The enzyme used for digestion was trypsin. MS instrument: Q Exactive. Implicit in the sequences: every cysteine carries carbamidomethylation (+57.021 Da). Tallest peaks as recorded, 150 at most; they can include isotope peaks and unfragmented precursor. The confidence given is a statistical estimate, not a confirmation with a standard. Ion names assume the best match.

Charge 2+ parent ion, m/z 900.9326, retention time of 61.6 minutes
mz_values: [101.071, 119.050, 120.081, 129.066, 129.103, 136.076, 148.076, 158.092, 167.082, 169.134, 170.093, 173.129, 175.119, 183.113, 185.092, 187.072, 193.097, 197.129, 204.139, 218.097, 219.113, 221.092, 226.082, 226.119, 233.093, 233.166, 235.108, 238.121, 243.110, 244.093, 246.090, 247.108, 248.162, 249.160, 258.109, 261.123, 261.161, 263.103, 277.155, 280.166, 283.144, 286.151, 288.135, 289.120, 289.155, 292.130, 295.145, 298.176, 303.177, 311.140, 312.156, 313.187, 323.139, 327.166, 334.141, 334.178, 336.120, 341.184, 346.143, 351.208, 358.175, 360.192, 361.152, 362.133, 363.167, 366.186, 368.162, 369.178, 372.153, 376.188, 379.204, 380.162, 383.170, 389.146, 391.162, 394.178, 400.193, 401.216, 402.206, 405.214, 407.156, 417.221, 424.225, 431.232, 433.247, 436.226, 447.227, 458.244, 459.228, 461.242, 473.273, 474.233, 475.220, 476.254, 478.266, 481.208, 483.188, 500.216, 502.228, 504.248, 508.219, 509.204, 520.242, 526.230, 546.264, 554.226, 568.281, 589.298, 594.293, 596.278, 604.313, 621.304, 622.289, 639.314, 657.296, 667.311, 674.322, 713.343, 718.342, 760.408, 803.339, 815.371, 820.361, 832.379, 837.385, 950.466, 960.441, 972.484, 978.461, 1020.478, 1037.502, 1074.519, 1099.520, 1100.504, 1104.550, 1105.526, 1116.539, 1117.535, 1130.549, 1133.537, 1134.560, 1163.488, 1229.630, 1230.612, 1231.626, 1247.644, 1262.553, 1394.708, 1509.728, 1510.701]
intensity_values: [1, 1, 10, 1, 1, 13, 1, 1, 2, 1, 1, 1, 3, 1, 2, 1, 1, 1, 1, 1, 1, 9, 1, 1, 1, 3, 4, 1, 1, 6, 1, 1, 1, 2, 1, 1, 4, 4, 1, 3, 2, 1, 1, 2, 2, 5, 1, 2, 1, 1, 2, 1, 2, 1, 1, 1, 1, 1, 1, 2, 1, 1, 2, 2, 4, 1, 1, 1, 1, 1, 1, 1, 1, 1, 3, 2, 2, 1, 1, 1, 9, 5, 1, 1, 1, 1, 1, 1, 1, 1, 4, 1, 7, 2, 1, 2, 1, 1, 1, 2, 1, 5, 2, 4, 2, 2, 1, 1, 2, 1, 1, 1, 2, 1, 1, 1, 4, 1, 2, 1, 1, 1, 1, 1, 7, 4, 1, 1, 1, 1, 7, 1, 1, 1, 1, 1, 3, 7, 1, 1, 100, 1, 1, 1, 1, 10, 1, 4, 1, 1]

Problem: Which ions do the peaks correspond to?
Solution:
mz,ion
101.071,immonium Q
120.081,immonium F
129.066,int GA
136.076,immonium Y
158.092,y1-17
167.082,int PS-18
175.119,y1
185.092,int PS
187.072,int AD
193.097,a2
221.092,b2
226.082,int EN-18
233.166,int FL-28
235.108,int DF-28
243.110,int NQ
244.093,int EN
249.160,int LY-28
258.109,int QE
261.161,int FL
263.103,int DF
277.155,int LY
280.166,int LPS-18
286.151,y2-17
292.130,b3
298.176,int LPS
303.177,y2
334.141,int ADF
372.153,int QEN
376.188,int DFL
389.146,b4-18
391.162,int GADF
400.193,y3-17
405.214,int LYQ
407.156,b4
417.221,y3
447.227,int ADFL
461.242,int PSLY
526.230,a5
546.264,y4
554.226,b5
589.298,int PSLYQ
639.314,a6
657.296,y5-17
667.311,b6
674.322,y5
718.342,int PSLYQE
820.361,y6-17
837.385,y6
950.466,y7
1020.478,y8-17
1037.502,y8
1116.539,y9-18
1117.535,y9-17
1134.560,y9
1229.630,y10-18
1230.612,y10-17
1231.626,y10-17 M+1
1247.644,y10
1394.708,y11
1509.728,y12

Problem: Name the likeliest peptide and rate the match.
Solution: YGADFLPSLYQENQR
Match probability: 99%
Probable second peptide in the scan: NMITGAAQM[+15.9949]DGGVLVVSAPDGVMPQTK [z=3] - b2 246.090, y2 248.162, y4 473.273, y5 604.313, y7 760.408, y9 972.484, y11 1130.549, b12 1163.488, b13 1262.553